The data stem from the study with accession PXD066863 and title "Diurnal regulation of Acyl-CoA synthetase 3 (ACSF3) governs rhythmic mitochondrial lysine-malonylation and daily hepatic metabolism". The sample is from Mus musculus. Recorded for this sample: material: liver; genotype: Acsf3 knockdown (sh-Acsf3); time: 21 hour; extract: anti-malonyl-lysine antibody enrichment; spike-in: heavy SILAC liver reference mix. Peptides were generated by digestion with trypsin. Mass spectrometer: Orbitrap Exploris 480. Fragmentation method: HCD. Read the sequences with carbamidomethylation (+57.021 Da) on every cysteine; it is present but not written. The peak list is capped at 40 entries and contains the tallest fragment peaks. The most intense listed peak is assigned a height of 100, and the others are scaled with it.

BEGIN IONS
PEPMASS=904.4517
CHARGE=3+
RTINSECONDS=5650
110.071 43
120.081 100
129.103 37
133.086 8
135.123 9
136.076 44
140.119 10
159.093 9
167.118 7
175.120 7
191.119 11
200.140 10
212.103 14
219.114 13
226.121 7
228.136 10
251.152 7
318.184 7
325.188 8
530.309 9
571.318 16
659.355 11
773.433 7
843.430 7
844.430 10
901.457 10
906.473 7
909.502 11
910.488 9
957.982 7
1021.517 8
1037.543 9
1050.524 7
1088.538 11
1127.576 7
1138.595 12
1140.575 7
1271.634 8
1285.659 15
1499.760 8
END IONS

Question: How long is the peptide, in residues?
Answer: Its length is 23 residues.

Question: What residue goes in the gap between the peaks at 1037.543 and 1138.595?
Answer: The observed gap, 101.052, agrees with the residue mass of threonine (T), 101.048.

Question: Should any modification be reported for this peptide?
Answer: No, there is none to report.

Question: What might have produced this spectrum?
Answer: FAFGLFDLDWDVFTQHIEGAINR
Match confidence: very strong, 99%

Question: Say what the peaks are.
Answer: 175.120 [y1], 530.309 [y5], 659.355 [y6], 909.502 [y8], 1037.543 [y9], 1138.595 [y10], 1285.659 [y11], 1499.760 [y13], 843.430 [y14 2+], 1088.538 [y18 2+], 219.114 [b2], 191.119 [a2], 200.140 [internal IN-CO], 228.136 [internal IN], 251.152 [internal HI], 318.184 [internal FGL], 110.071 [imm H], 120.081 [imm F], 159.093 [imm W]

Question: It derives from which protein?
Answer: Sarcosine dehydrogenase, mitochondrial (Sardh, Q99LB7), residues 346 to 368.

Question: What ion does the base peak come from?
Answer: The peak at m/z 120.081 belongs to imm F, i.e. the immonium ion of phenylalanine.

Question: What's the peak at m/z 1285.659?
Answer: m/z 1285.659 is labelled y11, which refers to the last 11 residues (FTQHIEGAINR), charge 1+.